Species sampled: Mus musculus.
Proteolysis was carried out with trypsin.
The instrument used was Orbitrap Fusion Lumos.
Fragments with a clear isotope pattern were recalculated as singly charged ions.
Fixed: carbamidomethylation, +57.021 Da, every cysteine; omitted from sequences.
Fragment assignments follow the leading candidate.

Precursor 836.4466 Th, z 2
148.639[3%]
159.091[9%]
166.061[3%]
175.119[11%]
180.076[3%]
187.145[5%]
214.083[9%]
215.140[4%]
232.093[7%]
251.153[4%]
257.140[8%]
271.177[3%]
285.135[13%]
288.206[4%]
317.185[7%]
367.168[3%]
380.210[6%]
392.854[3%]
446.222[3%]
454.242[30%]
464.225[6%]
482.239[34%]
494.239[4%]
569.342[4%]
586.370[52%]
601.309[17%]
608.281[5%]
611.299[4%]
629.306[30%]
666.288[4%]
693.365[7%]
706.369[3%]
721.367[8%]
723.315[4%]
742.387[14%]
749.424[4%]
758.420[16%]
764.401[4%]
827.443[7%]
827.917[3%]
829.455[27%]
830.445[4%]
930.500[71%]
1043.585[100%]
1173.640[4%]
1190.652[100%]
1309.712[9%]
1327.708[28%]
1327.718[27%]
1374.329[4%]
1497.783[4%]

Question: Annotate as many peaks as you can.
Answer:
m/z 175.119: y1
m/z 288.206: y2
m/z 586.370: y5
m/z 758.420: y7
m/z 829.455: y8
m/z 930.500: y9
m/z 1043.585: y10
m/z 1190.652: y11
m/z 1327.708: y12
m/z 749.424: y14^2+
m/z 232.093: b3
m/z 482.239: b5
m/z 629.306: b6
m/z 742.387: b7
m/z 1497.783: b15
m/z 271.177: y2-17
m/z 569.342: y5-17
m/z 1173.640: y11-17
m/z 1309.712: y12-18
m/z 214.083: b3-18
m/z 464.225: b5-18
m/z 611.299: b6-18
m/z 454.242: a5
m/z 601.309: a6
m/z 827.443: p-18^2+
m/z 827.917: p-17^2+
m/z 187.145: LT-28 internal
m/z 215.140: LT internal
m/z 251.153: LH internal
m/z 257.140: HF-28 internal
m/z 285.135: HF internal

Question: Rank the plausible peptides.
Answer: SSGLHFLTAGDQGILR
Assignment confidence: 99%

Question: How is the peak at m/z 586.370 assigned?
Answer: Ion: y5. m/z: 586.370. Corresponds to the last 5 residues (QGILR), charge 1+.